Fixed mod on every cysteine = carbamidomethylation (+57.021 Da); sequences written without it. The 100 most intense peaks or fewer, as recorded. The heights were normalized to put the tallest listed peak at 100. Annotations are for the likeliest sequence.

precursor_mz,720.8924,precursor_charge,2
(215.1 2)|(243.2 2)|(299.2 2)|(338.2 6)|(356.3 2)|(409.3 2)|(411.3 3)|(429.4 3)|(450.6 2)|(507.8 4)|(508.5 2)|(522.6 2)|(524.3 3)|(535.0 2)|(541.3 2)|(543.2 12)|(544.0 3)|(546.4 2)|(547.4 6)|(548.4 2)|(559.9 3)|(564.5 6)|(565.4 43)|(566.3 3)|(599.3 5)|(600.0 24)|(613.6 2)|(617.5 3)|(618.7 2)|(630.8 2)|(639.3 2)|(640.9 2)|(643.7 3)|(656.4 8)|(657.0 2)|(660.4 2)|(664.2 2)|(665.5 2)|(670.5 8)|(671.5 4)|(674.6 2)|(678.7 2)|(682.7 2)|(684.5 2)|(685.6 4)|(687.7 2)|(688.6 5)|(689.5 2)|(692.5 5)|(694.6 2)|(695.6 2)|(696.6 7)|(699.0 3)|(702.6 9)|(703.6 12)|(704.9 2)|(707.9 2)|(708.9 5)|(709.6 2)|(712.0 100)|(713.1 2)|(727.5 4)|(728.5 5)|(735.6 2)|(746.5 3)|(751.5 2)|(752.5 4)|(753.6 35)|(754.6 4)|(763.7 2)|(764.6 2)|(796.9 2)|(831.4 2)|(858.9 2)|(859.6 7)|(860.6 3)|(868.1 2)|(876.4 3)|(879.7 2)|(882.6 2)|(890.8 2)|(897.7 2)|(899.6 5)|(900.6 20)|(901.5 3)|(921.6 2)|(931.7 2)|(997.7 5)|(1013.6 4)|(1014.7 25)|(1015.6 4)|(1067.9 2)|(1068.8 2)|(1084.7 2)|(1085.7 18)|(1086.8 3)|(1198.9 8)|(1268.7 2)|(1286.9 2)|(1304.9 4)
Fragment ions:
* 356.3 = b3
* 524.3 = b5-NH3
* 543.2 = y9++
* 547.4 = y4-H2O
* 565.4 = y4
* 566.3 = y4 13C
* 600.0 = y10++
* 670.5 = b6-H2O
* 688.6 = b6
* 689.5 = b6 13C
* 696.6 = y5
* 712.0 = precursor-H2O++
* 727.5 = b7-H2O
* 728.5 = b7-NH3
* 735.6 = y6-H2O
* 753.6 = y6
* 754.6 = y6 13C
* 859.6 = b8-NH3
* 860.6 = b8-NH3 13C
* 882.6 = y7-H2O
* 900.6 = y7
* 901.5 = y7 13C
* 997.7 = y8-NH3
* 1014.7 = y8
* 1015.6 = y8 13C
* 1068.8 = y9-NH3
* 1085.7 = y9
* 1086.8 = y9 13C
* 1198.9 = y10
* 1286.9 = b11
Leading candidate: ELLANFGMPFR[Label:13C(6)15N(4)]K[Label:13C(6)15N(2)] (near certain, 99%)
Modified residues: a heavy SILAC label on R11 and a heavy SILAC label on K12
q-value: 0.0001
Observed mass: 1439.770 Da
Order not shown by the fragments: E1-L2, P9-R11

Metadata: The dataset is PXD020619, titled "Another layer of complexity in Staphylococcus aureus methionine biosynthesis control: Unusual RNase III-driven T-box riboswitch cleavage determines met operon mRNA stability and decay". Species: Staphylococcus aureus subsp. aureus str. Newman. Protease for the digest: trypsin. The data were collected using CID fragmentation. MS2 resolution: low (0.5 m/z tolerance).